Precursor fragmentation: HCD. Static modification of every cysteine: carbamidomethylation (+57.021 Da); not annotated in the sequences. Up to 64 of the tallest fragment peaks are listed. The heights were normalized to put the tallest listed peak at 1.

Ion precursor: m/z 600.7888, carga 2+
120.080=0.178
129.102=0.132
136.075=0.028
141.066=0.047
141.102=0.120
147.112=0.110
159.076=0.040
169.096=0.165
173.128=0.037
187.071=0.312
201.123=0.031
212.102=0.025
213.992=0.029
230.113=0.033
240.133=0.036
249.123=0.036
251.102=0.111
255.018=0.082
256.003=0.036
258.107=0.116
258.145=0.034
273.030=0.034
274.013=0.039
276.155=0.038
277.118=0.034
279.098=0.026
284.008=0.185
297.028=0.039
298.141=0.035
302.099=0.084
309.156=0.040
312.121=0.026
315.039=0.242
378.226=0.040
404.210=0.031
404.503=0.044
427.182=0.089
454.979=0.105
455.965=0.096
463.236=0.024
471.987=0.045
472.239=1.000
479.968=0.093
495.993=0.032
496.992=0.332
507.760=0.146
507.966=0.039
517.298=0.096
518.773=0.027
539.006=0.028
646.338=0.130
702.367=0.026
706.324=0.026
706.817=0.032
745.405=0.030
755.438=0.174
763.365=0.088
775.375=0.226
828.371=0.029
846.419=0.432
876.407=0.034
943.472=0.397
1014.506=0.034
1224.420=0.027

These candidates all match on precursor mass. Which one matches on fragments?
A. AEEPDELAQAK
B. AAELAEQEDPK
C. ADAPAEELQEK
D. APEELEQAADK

It's C: ADAPAEELQEK. Per candidate, the matched b and y ions number 2 for A, 1 for B, 13 for C and 5 for D.

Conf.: high
Annotated peaks:
m/z 129.102: y1-H2O+
m/z 141.102: internal AP-CO
m/z 147.112: y1+
m/z 159.076: a2+
m/z 169.096: internal AP
m/z 187.071: b2+
m/z 230.113: a3+
m/z 240.133: internal APA
m/z 258.107: b3+
m/z 258.145: y2-H2O+
m/z 276.155: y2+
m/z 298.141: internal PAE
m/z 404.210: y3+
m/z 427.182: internal PAEE
m/z 463.236: y8-H2O++
m/z 472.239: y8++
m/z 507.760: y9++
m/z 517.298: y4+
m/z 646.338: y5+
m/z 775.375: y6+
m/z 846.419: y7+
m/z 943.472: y8+
m/z 1014.506: y9+